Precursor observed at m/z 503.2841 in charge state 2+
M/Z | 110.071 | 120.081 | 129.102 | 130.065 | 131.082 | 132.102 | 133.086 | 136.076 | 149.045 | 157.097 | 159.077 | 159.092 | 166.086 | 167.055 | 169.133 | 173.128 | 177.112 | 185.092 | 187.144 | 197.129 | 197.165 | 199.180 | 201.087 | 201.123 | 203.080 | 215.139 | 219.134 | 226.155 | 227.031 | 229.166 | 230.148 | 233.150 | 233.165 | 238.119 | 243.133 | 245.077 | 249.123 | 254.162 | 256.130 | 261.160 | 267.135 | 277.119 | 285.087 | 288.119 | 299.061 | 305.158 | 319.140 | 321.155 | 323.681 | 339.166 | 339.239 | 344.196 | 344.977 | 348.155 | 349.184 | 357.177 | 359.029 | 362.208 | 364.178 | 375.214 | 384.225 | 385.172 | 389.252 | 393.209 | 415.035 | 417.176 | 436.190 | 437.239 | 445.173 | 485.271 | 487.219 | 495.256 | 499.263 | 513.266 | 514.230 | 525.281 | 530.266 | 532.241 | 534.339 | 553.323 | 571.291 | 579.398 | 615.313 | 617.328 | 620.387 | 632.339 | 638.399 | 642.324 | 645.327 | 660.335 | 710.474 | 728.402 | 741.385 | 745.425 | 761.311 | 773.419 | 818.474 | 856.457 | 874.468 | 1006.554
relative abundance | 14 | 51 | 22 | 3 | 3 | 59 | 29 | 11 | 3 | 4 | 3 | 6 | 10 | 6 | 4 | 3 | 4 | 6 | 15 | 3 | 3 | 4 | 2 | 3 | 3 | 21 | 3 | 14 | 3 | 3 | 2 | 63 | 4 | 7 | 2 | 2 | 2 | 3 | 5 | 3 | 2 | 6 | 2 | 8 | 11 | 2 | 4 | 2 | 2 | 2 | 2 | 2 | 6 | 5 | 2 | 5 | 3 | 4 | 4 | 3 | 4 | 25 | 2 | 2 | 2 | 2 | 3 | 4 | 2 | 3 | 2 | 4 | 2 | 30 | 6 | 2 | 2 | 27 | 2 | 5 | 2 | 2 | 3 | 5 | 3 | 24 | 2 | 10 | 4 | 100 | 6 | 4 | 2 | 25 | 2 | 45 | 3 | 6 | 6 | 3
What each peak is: imm(F) 120.081, internal-SA-CO 131.082, y(1) 132.102, internal-PS-CO 157.097, internal-SA 159.077, internal-PS 185.092, internal-AE 201.087, y(2)-H2O 215.139, b(2) 226.155, y(2) 233.150, internal-FI-CO 233.165, internal-PSA-H2O 238.119, internal-EF-CO 249.123, internal-PSA 256.130, internal-FI 261.160, internal-EF 277.119, internal-SAE 288.119, internal-FIT-H2O 344.196, internal-AEF 348.155, internal-FIT 362.208, b(4) 384.225, internal-PSAE 385.172, a(5) 485.271, b(5)-H2O 495.256, b(5) 513.266, internal-PSAEF 532.241, a(6) 632.339, b(6)-H2O 642.324, internal-PSAEFI 645.327, b(6) 660.335, a(7) 745.425, b(7) 773.419, b(8)-H2O 856.457, b(8) 874.468
Proposed peptide: KPSAEFITL
Match confidence: 0.99
Other contenders: nothing close
Modifications: none; Monoisotopic mass: 1004.5542 Da; Error: -0.6 ppm; Explained intensity: 67%; Bonds covered: 6 of 8; Species: Homo sapiens; Measured neutral mass: 1004.554 Da; Order not shown by the fragments: K1-P2, S3-A4

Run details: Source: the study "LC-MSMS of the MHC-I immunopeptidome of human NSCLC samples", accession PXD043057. Species of origin: Homo sapiens. Recorded for this sample: material: lung tumor tissue; clinical group: non-small cell lung carcinoma; extract: MHC class I immunoprecipitation (W6/32), eluted peptides. Proteolytic digestion was not part of the sample preparation. Tandem mass spectra were obtained on orbitrap.